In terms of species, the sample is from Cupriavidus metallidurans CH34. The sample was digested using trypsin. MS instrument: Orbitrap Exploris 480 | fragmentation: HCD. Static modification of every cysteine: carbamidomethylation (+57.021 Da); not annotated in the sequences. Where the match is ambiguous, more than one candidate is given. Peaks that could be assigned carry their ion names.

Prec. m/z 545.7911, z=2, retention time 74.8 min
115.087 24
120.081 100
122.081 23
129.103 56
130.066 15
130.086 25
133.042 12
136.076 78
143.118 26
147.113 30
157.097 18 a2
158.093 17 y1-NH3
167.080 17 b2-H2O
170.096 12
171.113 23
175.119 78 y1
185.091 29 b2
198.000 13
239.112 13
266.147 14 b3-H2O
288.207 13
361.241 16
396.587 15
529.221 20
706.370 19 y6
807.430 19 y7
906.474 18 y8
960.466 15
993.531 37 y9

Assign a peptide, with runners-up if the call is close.
PSVTMAVVMR, very strong

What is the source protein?
DUF3305 domain-containing protein (Rmet_2766, Q1LJN7), residues 17 to 26.

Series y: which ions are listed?
y1, y6, y7, y8 and y9.

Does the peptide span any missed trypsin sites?
The peptide contains none.

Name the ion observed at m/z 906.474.
The ion y8 accounts for m/z 906.474: the last 8 residues (VTMAVVMR), charge 1+.